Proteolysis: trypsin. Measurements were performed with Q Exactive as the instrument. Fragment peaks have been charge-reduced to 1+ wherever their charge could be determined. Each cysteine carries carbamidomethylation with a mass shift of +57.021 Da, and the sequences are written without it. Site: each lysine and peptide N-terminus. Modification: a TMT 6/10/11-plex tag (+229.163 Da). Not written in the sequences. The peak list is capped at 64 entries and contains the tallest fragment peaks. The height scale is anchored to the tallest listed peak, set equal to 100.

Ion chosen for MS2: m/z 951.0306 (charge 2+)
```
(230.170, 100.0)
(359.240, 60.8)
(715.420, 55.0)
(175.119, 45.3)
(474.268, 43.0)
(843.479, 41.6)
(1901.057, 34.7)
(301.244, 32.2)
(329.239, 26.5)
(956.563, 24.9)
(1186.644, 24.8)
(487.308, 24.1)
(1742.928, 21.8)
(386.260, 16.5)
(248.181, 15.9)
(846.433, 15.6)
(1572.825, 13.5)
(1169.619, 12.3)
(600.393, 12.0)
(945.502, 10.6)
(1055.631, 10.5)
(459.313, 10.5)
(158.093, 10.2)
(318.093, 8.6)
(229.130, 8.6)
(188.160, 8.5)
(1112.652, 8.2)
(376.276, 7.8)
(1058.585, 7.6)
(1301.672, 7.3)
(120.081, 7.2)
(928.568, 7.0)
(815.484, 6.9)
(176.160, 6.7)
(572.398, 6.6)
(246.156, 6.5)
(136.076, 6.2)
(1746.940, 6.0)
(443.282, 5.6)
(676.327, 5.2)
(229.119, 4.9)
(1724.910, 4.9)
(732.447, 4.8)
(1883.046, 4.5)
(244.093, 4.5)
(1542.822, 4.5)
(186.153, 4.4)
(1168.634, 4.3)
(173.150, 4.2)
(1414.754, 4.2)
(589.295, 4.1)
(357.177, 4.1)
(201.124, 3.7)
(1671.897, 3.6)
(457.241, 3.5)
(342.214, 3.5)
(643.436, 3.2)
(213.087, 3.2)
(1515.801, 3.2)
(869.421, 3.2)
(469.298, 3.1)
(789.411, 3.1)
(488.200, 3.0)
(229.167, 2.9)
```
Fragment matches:
y1 175.119
y2 246.156
y3 359.240
y4 474.268
y5 589.295
y6 676.327
y7 789.411
y8 846.433
y9 945.502
y10 1058.585
y11 1186.644
y12 1301.672
y13 1414.754
y14 1515.801
y15 1572.825
b1 329.239
b2 386.260
b3 487.308
b4 600.393
b5 715.420
b6 843.479
b7 956.563
b8 1055.631
b9 1112.652
b13 1542.822
y1-NH3 158.093
y2-NH3 229.130
y3-NH3 342.214
y4-NH3 457.241
y11-H2O 1168.634
y11-NH3 1169.619
b3-H2O 469.298
a1 301.244
a3 459.313
a4 572.398
a6 815.484
a7 928.568
p 1901.057
internal LS 201.124
internal LD 229.119
internal DQ 244.093
internal SDD 318.093
internal LDQ 357.177
intact tag 230.170
Proposed peptides:
1. VGTLDQLVGLSDDLAR - confident
PTMs: only the fixed ones
Precursor error: -0.1 ppm
Matched intensity: 85%
Observed mass: 1900.047 Da
Residues whose order the peaks leave open: none